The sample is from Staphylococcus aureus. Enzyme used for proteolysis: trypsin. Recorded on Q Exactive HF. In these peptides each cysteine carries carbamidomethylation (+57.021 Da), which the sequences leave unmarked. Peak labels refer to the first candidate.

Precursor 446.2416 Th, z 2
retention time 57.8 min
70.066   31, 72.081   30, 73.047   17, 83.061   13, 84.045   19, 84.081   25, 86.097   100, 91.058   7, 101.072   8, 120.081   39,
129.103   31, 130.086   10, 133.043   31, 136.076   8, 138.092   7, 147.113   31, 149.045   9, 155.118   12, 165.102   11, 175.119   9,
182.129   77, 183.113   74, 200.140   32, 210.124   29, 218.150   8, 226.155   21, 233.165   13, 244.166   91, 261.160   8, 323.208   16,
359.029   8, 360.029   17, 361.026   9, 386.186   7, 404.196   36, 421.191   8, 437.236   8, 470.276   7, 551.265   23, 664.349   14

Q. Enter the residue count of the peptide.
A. 7 residues.

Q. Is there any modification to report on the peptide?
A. No reportable modification.

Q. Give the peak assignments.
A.
147.11  y1
244.17  y2
404.20  y3
551.27  y4
664.35  y5
129.10  y1-H2O
130.09  y1-NH3
226.16  y2-H2O
386.19  y3-H2O
210.12  b2-H2O
323.21  b3-H2O
470.28  b4-H2O
101.07  a1
200.14  a2
437.24  prec-H2O²⁺
233.17  internal LF-CO
261.16  internal LF
421.19  internal LFC
70.07  Imm-P
72.08  Imm-V
84.05  Imm-Q-NH3
84.08  Imm-K-NH3
86.10  Imm-L/I
120.08  Imm-F
133.04  Imm-C(cam)

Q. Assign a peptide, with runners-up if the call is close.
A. QVLFCPK (prob. 0.99)

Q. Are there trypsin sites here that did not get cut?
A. No missed sites.

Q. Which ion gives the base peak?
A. That peak, m/z 86.097, is Imm-L/I: the immonium ion of leucine or isoleucine.